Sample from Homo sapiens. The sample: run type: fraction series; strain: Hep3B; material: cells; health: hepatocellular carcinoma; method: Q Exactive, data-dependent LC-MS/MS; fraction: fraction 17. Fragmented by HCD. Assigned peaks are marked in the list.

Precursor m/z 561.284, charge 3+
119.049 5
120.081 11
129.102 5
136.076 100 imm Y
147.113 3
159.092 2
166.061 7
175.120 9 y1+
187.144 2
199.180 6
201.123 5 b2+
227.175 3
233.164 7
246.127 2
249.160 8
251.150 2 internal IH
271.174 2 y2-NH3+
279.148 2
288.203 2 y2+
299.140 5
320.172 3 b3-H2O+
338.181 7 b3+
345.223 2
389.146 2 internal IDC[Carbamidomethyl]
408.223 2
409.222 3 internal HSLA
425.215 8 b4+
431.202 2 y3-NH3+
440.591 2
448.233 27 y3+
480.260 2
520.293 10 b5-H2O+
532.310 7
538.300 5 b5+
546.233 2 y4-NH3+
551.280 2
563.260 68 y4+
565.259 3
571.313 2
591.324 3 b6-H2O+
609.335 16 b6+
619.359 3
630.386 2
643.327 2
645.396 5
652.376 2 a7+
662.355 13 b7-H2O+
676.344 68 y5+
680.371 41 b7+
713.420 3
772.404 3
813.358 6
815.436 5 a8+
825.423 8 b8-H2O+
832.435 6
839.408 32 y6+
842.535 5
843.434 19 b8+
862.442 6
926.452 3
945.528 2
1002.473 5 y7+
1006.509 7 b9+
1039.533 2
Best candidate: SIHSLAAYYIDC[Carbamidomethyl]IR (very high, 99%)
Modifications: carbamidomethylation on C12
Formula: C75H116N20O22S
Monoisotopic mass: 1680.8294 Da
Share of listed intensity explained: 78%
Cleavages seen: 12 of 13
Species: Homo sapiens
Neutral mass: 1680.830 Da
Residues the ladder does not order: S1-I2